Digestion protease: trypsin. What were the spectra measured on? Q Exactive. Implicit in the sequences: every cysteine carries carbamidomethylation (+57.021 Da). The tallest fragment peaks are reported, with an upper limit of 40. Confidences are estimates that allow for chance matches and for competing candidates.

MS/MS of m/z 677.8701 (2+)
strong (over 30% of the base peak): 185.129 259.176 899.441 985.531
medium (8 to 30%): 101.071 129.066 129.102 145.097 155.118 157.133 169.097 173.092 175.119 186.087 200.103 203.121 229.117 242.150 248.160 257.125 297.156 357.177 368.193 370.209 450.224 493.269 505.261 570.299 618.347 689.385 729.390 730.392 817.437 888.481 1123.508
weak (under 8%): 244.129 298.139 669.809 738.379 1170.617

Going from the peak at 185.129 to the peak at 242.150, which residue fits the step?
The spacing comes out at 57.021. That corresponds to glycine (G), residue mass 57.021.

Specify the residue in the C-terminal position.
K, lysine.

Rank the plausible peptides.
LAGQPAQALQETK (prob. 0.99)

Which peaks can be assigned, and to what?
* 248.160 = y2
* 505.261 = y4
* 618.347 = y5
* 689.385 = y6
* 817.437 = y7
* 888.481 = y8
* 985.531 = y9
* 493.269 = y9²⁺
* 1170.617 = y11
* 185.129 = b2
* 242.150 = b3
* 370.209 = b4
* 129.102 = y1-H2O
* 157.133 = a2
* 129.066 = int. AG
* 169.097 = int. PA
* 186.087 = int. GQ
* 200.103 = int. AQ
* 257.125 = int. AGQ
* 297.156 = int. QPA
* 368.193 = int. PAQA
* 101.071 = immonium Q

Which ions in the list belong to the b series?
b2, b3 and b4.

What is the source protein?
Enoyl-CoA hydratase (FRAAL5483, Q0REJ3), residues 203 to 215.

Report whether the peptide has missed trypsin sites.
No missed cleavages.